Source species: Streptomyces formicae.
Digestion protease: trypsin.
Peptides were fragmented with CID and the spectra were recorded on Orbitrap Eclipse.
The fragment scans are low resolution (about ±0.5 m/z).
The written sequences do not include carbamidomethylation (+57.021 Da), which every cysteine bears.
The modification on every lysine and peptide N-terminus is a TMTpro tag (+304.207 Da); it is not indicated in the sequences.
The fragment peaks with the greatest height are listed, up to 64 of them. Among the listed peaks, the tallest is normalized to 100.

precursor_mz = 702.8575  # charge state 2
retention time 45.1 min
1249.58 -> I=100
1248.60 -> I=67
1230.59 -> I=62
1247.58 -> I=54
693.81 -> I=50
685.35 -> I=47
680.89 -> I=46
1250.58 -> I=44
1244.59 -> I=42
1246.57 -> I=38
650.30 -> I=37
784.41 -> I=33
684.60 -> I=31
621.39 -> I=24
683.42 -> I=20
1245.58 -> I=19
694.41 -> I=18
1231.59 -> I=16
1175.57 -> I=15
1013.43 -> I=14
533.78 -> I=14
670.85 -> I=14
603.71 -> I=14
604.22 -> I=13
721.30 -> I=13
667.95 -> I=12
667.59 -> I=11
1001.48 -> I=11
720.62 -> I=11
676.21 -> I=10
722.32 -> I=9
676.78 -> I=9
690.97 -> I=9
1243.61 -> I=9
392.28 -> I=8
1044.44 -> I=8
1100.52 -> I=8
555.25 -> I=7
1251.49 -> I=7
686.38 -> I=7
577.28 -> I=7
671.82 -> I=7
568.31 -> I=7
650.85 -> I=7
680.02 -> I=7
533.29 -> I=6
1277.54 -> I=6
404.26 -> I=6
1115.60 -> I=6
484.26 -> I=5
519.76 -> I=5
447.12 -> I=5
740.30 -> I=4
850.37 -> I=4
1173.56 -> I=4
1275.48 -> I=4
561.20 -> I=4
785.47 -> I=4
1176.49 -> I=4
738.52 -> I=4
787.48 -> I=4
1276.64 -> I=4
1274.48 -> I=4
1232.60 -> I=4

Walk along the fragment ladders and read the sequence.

A neutral mass of 1403.700 Da follows from the precursor at m/z 702.8575 with charge 2+.

y-ion ladder, read starting at the C-terminus, from H2O plus a proton (19.018):
y? 621.39: +602.37 = an unassigned stretch
y? 722.32: +100.93 = T
y? 850.37: +128.05 = Q
y? 1013.43: +163.06 = Y
Last y ion to whole peptide (MH+): 391.28 = S with the terminal +304.21

b ladder (N-terminus first), start = proton (1.007):
b1 392.28: +391.27 = S with the terminal +304.21
b2 555.25: +162.97 = Y
b3 683.42: +128.17 = Q
b4 784.41: +100.99 = T
b6 1044.44: +260.03 = a gap consistent with E + M, or F + L/I, or L/I + M(+15.99), or P + Y
b7 1115.60: +71.16 = A
b8 1230.59: +114.99 = D
What is left from the last b ion to MH+ less water: 156.11 = R

These steps get as far as SYQT[gap 260.03]ADR, leaving the gaps open.

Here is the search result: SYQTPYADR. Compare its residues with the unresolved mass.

- PY: calculated 260.116, observed 260.03
Whole peptide: calculated 1403.701 Da, measured 1403.700.

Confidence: very strong, 99%
Peak annotations: {"392.28": "b1", "555.25": "b2", "604.22": "y5-NH3", "621.39": "y5", "683.42": "b3", "693.81": "prec-H2O 2+", "722.32": "y6", "784.41": "b4", "785.47": "b4 iso1", "850.37": "y7", "1013.43": "y8", "1044.44": "b6", "1115.60": "b7", "1230.59": "b8", "1231.59": "b8 iso1"}